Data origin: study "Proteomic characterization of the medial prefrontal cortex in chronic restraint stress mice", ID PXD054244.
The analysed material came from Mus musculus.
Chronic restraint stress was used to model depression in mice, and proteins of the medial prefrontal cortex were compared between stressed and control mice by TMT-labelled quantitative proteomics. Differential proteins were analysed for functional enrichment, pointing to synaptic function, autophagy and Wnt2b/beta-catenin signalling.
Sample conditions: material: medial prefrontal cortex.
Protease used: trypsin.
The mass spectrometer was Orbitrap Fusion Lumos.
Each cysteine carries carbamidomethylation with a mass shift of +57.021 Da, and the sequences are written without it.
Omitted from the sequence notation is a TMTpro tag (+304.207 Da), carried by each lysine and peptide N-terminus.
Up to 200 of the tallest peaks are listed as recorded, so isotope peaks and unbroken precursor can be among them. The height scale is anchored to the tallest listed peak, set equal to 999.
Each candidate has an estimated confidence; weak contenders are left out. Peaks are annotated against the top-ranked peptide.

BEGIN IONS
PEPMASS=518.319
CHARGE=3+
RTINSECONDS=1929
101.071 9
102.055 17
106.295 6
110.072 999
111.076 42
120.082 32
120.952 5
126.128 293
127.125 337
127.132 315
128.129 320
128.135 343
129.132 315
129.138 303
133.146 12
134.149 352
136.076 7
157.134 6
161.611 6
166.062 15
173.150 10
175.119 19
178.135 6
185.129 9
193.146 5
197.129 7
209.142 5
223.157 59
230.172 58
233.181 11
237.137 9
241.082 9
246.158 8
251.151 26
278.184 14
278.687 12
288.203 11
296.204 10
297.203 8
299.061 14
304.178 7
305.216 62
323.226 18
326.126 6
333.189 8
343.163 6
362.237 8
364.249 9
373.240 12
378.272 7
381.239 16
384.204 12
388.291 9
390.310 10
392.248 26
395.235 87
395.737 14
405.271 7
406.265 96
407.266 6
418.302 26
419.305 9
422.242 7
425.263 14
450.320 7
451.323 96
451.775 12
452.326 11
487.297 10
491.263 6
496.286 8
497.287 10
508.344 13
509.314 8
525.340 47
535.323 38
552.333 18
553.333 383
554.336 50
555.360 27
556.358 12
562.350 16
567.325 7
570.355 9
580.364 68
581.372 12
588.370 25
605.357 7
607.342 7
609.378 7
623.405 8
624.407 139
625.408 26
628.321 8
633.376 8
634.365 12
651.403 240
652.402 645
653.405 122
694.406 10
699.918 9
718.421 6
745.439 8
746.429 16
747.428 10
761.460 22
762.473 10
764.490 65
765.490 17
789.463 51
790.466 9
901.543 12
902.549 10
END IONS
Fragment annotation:
| m/z | ion |
|---|---|
| 451.323 | y1 |
| 580.364 | y2 |
| 651.403 | y3 |
| 764.490 | y4 |
| 901.543 | y5 |
| 406.265 | b1 |
| 553.333 | b2 |
| 652.402 | b3 |
| 789.463 | b4 |
| 395.235 | b4^2+ |
| 451.775 | b5^2+ |
| 487.297 | b6^2+ |
| 562.350 | y2-H2O |
| 535.323 | b2-H2O |
| 378.272 | a1 |
| 525.340 | a2 |
| 624.407 | a3 |
| 157.134 | int. IA-CO |
| 185.129 | int. IA |
| 209.142 | int. VH-CO |
| 223.157 | int. HI-CO |
| 237.137 | int. VH |
| 251.151 | int. HI |
| 384.204 | int. FVH |
| 497.287 | int. FVHI |
| 102.055 | immonium E |
| 110.072 | immonium H |
| 120.082 | immonium F |
| 305.216 | cleaved tag |
| 126.128 | reporter |
| 127.125 | reporter |
| 127.132 | reporter |
| 128.129 | reporter |
| 128.135 | reporter |
| 129.132 | reporter |
| 129.138 | reporter |
| 133.146 | reporter |
| 134.149 | reporter |
| 111.076 | immonium H isotope |
| 395.737 | b4^2+ isotope |
| 407.266 | b1 isotope |
| 452.326 | y1 isotope |
| 554.336 | b2 isotope |
| 581.372 | y2 isotope |
| 625.408 | a3 isotope |
| 653.405 | b3 isotope |
| 765.490 | y4 isotope |
| 790.466 | b4 isotope |
| 902.549 | y5 isotope |
Call: TFVHIAEK
Chance of being right: 99%
Modifications: only the fixed ones | Molecular formula: C60[13C]14H119N13[15N]4O18 | Calculated monoisotopic mass: 1551.9270 Da | Explained intensity: 89% | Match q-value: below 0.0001 | Protein's organism: Mus musculus | Residues whose order the peaks leave open: none